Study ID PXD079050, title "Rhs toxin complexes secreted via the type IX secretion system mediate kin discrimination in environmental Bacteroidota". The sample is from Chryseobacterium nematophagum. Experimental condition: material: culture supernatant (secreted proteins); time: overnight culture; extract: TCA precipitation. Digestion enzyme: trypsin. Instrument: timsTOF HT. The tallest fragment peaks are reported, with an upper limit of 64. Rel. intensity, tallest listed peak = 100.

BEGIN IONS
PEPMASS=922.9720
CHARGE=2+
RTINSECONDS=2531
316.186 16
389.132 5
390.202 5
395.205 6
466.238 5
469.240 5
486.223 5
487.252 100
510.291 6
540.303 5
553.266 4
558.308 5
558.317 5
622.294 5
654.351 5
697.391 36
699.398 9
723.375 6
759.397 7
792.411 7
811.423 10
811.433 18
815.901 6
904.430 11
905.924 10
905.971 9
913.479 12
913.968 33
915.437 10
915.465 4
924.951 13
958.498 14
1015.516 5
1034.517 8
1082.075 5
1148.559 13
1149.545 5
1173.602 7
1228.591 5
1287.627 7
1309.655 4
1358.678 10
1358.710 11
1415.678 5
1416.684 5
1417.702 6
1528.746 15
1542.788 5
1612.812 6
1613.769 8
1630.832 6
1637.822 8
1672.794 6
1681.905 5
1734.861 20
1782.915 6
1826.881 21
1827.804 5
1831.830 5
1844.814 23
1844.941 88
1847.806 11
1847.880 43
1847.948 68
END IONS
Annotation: 390.20 y3; 487.25 y4; 697.39 y6; 811.43 y7; 958.50 y8; 1173.60 y10; 1287.63 y11; 1416.68 y12; 1630.83 y14; 815.90 y14^2+; 316.19 b3; 558.32 b5; 759.40 b7; 1034.52 b9; 1148.56 b10; 1358.71 b12; 469.24 y4-18; 1612.81 y14-18; 1613.77 y14-17; 540.30 b5-18; 654.35 b6-18; 1228.59 b11-17; 913.97 precursor-18^2+; 1844.94 precursor
Candidate: TLTIENSQFNPIPQDK
How sure: near certain
Lower-ranked matches: none
Mods: none; Molecular formula: C81H129N21O28; Matched intensity: 50%; Bonds covered: 11 of 15; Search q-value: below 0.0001; Stretches of unproven order: T1-L2, P11-I12, Q14-K16